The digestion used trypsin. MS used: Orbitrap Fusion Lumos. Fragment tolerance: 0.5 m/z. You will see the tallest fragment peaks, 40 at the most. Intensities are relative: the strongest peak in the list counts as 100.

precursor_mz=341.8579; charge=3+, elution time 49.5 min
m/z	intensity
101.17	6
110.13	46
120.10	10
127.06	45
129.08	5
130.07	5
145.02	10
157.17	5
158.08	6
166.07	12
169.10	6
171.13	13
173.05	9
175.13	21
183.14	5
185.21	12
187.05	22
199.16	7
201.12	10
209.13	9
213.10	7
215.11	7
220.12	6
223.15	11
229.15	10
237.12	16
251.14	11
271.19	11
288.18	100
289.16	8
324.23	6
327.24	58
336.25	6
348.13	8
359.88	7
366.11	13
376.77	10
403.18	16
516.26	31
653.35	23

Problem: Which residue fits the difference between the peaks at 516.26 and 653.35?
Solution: That is a gap of 137.09, so it matches histidine (H) (residue mass 137.06).

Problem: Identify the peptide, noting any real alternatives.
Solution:
#1 GDVVHLDLR	secure

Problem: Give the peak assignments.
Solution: 110.13 -> H immonium, 145.02 -> a2, 157.17 -> y1-H2O, 158.08 -> y1-NH3, 173.05 -> b2, 175.13 -> y1, 271.19 -> y2-NH3, 288.18 -> y2, 327.24 -> y5^2, 376.77 -> y6^2, 403.18 -> y3, 516.26 -> y4, 653.35 -> y5